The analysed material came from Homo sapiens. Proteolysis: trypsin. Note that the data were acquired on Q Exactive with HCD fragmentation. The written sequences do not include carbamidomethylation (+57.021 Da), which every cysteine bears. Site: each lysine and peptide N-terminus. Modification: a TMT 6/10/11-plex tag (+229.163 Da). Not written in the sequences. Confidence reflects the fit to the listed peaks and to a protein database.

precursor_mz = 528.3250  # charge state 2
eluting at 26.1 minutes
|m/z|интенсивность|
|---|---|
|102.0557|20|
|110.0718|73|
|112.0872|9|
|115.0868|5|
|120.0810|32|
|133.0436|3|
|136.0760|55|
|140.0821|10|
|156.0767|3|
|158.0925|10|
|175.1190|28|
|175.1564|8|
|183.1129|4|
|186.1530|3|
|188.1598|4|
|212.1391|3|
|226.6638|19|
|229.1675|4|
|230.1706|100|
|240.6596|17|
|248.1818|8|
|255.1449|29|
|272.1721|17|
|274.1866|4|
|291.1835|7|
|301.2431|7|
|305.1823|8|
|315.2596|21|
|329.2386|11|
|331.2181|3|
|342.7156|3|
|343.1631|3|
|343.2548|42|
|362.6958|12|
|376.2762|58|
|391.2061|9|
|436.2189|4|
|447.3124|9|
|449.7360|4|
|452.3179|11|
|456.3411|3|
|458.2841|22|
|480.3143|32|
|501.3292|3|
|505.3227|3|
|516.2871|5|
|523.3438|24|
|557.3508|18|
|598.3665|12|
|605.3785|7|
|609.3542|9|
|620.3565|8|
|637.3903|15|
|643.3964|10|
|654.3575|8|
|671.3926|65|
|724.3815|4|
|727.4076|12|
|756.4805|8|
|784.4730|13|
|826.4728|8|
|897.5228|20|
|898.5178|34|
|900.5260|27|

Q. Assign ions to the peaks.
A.
mz,ion
102.0557,immonium E
112.0872,immonium R-NH3
158.0925,y1-NH3
175.1190,y1
230.1706,whole tag
255.1449,y2-NH3
272.1721,y2
301.2431,a1
329.2386,b1
343.1631,EVN internal
458.2841,b2
557.3508,b3
598.3665,y5
643.3964,a4
671.3926,b4
727.4076,y6
756.4805,a5
784.4730,b5

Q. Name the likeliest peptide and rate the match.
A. VEVNIPR
Estimated probability: 99%

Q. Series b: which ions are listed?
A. b1, b2, b3, b4 and b5.

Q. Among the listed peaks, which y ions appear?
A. y1, y2, y5 and y6.

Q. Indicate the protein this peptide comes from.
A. Protein pelota homolog (PELO, Q9BRX2), residues 163 to 169.